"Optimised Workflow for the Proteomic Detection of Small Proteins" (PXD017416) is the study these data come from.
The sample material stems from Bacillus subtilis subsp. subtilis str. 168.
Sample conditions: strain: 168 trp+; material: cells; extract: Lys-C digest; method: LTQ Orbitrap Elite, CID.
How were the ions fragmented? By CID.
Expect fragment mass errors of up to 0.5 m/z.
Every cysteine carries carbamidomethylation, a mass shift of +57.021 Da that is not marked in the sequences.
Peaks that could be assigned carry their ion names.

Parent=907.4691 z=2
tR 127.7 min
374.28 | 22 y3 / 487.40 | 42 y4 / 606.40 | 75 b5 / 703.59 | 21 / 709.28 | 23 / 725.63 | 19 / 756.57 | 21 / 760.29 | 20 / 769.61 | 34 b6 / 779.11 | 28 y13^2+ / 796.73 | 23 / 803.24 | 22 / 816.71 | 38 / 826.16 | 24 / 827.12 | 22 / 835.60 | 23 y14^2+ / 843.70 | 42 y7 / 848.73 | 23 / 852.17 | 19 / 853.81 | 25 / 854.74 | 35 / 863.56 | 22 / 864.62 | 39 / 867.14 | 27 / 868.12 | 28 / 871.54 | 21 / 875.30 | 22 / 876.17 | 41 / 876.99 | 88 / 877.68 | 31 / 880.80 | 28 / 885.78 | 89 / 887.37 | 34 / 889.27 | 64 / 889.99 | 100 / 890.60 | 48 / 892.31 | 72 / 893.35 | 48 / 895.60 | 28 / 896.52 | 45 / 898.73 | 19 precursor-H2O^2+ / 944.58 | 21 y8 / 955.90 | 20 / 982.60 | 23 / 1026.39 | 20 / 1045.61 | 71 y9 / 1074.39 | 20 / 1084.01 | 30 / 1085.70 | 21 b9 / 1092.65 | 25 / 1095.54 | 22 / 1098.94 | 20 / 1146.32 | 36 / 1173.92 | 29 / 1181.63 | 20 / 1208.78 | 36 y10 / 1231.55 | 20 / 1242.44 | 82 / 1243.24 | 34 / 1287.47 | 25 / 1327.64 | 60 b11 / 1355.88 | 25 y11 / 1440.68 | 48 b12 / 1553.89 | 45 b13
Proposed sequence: (carb)-TISNFYTTNEILLNK
Confidence in the match: high
Next best: none found
Mods: carbamylation on the N-terminus
Chemical formula: C81H128N20O27
Precursor mass error: -1.2 ppm
Share of listed intensity explained: 27%
Cleavages seen: 11 of 14
Species: Bacillus subtilis